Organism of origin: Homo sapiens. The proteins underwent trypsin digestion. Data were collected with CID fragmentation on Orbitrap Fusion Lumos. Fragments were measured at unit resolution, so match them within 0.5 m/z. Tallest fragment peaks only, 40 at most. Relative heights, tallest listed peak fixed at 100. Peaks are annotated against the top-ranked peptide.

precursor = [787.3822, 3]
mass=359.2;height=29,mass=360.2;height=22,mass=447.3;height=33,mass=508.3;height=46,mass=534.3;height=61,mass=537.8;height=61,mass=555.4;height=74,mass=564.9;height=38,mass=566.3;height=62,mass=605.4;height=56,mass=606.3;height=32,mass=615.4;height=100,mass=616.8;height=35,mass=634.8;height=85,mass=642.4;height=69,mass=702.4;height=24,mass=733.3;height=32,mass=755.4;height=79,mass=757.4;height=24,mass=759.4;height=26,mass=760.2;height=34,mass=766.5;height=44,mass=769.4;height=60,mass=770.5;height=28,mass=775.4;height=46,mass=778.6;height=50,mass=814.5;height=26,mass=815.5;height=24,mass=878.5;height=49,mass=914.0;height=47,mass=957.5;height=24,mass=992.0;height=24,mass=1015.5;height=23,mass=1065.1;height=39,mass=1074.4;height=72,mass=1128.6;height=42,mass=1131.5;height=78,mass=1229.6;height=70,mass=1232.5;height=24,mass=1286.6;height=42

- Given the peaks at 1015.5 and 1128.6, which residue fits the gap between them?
  The residue matching the gap of 113.1 is leucine or isoleucine (L/I), residue mass 113.1.

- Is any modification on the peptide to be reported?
  Yes, modified as follows: a TMT 6/10/11-plex tag on the N-terminus and oxidation on M6.

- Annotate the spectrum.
  y4 360.2, y5 +S 447.3, y6 +S 534.3, y7 +A 605.4, y9 +GA 733.3, y12 +PED 1074.4, y12^2+ 537.8, y13 +G 1131.5, y13^2+ 566.3, y14 +T 1232.5, y14^2+ 616.8, b1 +(tmt)-E 359.2, b3 +PV 555.4, b4 +S 642.4, b7 +PM(ox)E 1015.5, b8 +L 1128.6, b9 +T 1229.6, b10 +G 1286.6, b13^2+ +PED 814.5, b15^2+ +GA 878.5, b16^2+ +A 914.0, b17^2+ +S 957.5, b20^2+ +SGA 1065.1, b18-H2O^2+ 992.0

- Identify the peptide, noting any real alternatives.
  (tmt)-EPVSPM(ox)ELTGPEDGAASSGAGR (99%)

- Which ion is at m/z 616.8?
  That's y14^2+ at m/z 616.8, in other words the last 14 residues (TGPEDGAASSGAGR), charge 2+.

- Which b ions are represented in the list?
  b1, b3, b4, b7, b8, b9, b10, b13, b15, b16, b17 and b20.